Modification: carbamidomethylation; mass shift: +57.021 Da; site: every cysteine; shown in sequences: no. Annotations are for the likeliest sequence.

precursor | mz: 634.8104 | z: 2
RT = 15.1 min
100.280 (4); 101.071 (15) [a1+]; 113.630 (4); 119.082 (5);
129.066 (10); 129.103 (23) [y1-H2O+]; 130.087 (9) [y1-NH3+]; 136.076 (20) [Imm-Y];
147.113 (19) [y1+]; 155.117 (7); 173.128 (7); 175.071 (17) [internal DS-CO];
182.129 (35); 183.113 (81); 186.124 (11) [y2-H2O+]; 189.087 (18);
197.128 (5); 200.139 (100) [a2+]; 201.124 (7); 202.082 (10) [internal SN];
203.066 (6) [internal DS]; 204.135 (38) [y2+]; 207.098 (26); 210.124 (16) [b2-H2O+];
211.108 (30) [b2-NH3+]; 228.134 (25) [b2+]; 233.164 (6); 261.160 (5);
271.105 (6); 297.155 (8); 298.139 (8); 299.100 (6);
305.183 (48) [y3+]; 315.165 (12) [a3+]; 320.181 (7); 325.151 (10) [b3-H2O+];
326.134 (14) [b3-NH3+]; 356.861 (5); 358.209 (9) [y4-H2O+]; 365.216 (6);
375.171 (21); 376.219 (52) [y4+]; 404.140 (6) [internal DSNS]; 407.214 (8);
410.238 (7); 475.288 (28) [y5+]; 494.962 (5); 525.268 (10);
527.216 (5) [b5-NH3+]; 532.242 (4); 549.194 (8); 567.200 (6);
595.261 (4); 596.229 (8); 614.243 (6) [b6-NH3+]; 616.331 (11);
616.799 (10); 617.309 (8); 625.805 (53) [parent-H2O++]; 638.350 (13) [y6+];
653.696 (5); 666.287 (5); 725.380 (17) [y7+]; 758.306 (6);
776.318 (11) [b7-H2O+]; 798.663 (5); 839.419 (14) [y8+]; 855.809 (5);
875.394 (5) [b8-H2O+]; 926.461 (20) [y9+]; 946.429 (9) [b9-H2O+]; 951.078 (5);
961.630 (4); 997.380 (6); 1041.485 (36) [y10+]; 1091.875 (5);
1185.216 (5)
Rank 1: QVDSNSYVATGK
Probability: 0.99
Modifications: none | Molecular formula: C53H85N15O21 | Calculated monoisotopic mass: 1267.6044 Da | Cleavages seen: 10 of 11 | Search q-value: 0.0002 | Neutral mass: 1267.606 Da | Stretches of unproven order: Q1-V2

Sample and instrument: The sample was digested using trypsin. MS2 spectra: HCD, acquired on Q Exactive HF.